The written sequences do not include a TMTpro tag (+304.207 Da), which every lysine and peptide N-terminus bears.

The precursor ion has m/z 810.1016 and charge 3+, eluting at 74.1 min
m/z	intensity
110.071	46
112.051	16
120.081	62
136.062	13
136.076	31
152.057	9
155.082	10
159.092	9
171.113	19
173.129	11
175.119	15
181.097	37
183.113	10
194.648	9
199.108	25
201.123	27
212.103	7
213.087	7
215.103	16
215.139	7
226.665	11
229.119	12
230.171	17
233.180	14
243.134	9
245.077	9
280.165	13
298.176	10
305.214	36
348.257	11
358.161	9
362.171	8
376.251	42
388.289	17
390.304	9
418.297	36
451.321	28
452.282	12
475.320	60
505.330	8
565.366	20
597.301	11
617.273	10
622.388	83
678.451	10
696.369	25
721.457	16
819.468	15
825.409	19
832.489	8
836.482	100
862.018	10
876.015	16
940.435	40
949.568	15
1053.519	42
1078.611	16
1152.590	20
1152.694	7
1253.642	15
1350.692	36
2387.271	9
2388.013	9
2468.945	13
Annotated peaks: 597.301 is y5, 696.369 is y6 +V, 825.409 is y7 +E, 940.435 is y8 +D, 1053.519 is y9 +I, 1152.590 is y10 +V, 1253.642 is y11 +T, 1350.692 is y12 +P, 376.251 is b1 +A, 475.320 is b2 +V, 622.388 is b3 +F, 721.457 is b4 +V, 836.482 is b5 +D, 949.568 is b6 +L, 1078.611 is b7 +E, 348.257 is a1, 171.113 is internal PT-CO, 173.129 is internal TV-CO, 181.097 is internal PT-H2O, 183.113 is internal TV-H2O, 199.108 is internal PT, 201.123 is internal TV, 215.103 is internal VD, 215.139 is internal LE-CO, 229.119 is internal DL, 243.134 is internal LE, 245.077 is internal DE, 280.165 is internal PTV-H2O, 298.176 is internal PTV, 358.161 is internal DLE, 362.171 is internal FVD, 120.081 is imm(F), 136.076 is imm(Y), 305.214 is tag ion
Candidate: AVFVDLEPTVIDEVRTGTY (firm, 99%)
Elemental formula: C104[13C]7H175N23[15N]2O35 | Theoretical neutral mass: 2427.2858 Da | Mass error: -1.2 ppm | Explained intensity: 68% | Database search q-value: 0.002 | Neutral mass: 2427.283 Da

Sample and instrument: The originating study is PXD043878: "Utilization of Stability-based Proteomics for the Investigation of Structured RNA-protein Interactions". Source species: Homo sapiens. Recorded for this sample: strain: LNCaP; material: nuclear lysate. Proteolytic enzyme: trypsin. How were the spectra acquired? On Orbitrap Exploris 480, using HCD.